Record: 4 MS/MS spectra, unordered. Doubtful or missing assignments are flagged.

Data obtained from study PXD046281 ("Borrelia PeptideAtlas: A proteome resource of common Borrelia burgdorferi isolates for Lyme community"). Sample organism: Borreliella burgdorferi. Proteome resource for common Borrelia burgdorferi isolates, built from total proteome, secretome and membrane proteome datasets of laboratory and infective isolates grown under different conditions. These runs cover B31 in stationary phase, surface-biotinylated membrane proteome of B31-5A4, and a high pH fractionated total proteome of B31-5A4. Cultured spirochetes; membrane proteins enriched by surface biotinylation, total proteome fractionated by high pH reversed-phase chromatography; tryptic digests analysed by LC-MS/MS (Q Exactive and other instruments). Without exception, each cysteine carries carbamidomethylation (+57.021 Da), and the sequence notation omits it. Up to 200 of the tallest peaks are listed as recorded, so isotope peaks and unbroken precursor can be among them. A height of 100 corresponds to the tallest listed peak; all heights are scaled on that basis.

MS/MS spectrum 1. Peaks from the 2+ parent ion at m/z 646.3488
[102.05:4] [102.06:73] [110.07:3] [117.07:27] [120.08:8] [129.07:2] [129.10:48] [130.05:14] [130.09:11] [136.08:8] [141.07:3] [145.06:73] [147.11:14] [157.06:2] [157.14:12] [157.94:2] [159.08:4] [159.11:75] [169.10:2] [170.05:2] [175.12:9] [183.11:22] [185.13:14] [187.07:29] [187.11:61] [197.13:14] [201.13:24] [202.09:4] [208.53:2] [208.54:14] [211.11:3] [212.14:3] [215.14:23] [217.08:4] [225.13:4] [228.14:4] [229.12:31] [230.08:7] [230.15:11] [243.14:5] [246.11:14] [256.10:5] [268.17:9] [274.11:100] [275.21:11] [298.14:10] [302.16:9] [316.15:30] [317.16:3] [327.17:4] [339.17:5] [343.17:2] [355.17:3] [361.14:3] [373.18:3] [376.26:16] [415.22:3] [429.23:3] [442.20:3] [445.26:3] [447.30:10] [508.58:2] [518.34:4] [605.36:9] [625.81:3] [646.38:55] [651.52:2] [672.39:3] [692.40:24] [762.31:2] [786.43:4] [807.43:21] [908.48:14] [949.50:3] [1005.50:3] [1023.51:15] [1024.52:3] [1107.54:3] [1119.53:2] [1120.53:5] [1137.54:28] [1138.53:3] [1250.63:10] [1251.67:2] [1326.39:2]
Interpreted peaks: no assignments
Best hit: not identified

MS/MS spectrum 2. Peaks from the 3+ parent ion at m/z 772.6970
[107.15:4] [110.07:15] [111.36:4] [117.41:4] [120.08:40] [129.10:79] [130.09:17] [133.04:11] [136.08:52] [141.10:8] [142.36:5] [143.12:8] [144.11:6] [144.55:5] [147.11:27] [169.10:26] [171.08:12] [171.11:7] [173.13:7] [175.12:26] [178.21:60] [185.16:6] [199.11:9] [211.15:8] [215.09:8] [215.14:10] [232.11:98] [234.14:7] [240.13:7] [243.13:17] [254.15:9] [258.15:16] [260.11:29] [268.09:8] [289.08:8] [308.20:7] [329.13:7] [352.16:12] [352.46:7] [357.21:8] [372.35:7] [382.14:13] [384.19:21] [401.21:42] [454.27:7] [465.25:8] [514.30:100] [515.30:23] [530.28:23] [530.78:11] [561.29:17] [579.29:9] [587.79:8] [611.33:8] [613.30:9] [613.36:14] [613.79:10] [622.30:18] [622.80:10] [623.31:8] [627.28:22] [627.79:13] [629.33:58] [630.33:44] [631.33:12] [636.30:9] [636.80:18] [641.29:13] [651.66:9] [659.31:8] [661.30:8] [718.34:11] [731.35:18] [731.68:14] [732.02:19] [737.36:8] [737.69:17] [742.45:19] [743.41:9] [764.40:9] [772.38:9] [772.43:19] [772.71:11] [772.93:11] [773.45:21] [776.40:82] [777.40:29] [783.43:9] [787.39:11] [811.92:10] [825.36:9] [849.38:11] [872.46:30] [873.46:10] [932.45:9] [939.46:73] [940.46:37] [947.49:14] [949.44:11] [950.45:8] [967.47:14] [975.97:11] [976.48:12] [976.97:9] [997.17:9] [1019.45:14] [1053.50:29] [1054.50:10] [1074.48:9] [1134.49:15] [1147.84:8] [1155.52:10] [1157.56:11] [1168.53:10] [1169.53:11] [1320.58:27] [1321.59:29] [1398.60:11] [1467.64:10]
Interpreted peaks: no assignments
Best hit: unassigned

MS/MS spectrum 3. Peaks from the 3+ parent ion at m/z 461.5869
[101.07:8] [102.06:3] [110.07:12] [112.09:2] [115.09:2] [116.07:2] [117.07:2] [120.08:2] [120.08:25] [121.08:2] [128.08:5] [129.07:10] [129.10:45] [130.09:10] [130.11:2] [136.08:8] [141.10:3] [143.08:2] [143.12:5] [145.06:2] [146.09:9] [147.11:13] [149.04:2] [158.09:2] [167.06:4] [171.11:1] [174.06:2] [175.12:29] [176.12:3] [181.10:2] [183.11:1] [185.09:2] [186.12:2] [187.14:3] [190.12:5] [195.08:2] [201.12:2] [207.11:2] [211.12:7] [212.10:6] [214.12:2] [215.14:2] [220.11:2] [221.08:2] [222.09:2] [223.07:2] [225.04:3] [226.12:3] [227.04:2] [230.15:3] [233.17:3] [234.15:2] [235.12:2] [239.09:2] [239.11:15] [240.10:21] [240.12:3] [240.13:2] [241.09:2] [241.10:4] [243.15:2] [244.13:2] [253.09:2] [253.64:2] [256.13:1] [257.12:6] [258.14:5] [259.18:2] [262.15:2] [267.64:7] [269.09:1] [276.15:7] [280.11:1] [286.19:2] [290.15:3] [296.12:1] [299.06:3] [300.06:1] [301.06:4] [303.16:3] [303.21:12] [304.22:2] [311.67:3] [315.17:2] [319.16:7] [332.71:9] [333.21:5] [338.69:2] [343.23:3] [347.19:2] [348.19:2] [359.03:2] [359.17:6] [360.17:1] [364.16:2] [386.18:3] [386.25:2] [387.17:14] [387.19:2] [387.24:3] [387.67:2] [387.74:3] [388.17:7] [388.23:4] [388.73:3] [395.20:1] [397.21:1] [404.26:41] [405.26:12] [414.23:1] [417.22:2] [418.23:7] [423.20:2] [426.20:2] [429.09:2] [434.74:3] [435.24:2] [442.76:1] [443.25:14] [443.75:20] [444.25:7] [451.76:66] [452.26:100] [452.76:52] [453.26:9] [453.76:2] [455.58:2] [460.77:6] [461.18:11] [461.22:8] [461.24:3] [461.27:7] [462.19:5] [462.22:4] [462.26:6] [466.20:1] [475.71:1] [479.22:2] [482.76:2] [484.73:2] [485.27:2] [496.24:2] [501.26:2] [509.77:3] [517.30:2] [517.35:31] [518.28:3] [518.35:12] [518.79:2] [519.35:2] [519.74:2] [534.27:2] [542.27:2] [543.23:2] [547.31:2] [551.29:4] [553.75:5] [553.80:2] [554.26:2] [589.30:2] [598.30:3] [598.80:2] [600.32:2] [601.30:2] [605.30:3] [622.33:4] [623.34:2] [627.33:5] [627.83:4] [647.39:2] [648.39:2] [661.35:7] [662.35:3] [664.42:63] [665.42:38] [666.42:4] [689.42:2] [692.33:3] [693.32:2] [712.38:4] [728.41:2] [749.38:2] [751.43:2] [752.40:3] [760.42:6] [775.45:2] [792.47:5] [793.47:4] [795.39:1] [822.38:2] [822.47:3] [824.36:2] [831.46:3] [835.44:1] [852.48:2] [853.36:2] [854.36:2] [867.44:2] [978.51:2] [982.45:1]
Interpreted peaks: no assignments
Best hit: no confident match

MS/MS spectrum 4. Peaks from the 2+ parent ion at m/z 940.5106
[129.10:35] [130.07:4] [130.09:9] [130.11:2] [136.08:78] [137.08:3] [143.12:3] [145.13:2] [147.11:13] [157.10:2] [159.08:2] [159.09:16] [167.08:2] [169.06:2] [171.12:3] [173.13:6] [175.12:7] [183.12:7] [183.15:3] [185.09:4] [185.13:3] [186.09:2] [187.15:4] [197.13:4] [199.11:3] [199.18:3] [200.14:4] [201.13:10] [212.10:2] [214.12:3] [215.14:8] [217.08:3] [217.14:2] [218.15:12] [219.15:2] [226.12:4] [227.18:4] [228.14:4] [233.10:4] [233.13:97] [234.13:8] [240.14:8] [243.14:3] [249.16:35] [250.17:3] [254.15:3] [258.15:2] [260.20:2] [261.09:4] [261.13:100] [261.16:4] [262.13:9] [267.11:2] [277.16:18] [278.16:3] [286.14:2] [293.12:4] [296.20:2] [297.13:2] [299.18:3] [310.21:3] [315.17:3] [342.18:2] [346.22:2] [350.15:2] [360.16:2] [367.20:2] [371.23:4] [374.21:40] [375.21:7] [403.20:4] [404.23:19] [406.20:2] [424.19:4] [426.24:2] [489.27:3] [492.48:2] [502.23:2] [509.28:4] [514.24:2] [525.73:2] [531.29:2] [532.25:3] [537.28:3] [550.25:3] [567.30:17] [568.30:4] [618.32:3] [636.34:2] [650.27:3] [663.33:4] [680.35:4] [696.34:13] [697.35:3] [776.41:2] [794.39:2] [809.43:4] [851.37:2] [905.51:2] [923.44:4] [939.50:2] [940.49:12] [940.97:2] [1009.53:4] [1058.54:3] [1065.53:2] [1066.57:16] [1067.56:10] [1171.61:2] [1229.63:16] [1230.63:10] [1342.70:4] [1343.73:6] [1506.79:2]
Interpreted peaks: no assignments
Best hit: no peptide assigned